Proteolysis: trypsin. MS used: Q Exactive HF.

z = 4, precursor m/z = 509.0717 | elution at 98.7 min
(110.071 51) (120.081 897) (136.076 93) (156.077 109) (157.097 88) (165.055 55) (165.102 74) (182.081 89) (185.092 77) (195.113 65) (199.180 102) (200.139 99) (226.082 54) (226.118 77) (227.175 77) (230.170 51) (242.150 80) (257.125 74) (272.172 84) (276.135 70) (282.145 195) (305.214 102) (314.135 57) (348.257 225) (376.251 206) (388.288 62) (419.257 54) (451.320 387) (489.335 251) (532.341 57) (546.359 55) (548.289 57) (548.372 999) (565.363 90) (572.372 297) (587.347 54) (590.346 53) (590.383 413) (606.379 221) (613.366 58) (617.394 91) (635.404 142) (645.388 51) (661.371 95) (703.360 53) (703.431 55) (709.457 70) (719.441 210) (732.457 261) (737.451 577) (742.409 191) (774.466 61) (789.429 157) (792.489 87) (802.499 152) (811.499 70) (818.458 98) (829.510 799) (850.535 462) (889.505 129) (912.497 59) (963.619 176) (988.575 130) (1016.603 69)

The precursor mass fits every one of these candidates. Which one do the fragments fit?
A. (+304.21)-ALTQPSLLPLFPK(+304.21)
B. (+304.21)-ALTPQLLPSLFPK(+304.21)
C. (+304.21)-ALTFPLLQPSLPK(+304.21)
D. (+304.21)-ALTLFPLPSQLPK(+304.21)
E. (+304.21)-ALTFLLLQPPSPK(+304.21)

Choice E, (+304.21)-ALTFLLLQPPSPK(+304.21).

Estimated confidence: 0.99
Matched peaks:
- y2, 548.372
- imm(F), 120.081
- y5, 829.510
- b4, 737.451
- b5, 850.535
- b3, 590.383
- y1, 451.320
- b3-H2O, 572.372
- y4, 732.457
- b2, 489.335
- a1, 348.257
- b4-H2O, 719.441
- b1, 376.251
- internal PPS, 282.145
- b6, 963.619
- y3, 635.404
- internal LL-CO, 199.180
- whole tag, 305.214
- y3-H2O, 617.394
- internal PS-CO, 157.097
- internal LQ, 242.150
- internal LL, 227.175
- internal PS, 185.092
- internal QP, 226.118
- a4, 709.457
- y5-H2O, 811.499
- internal PP, 195.113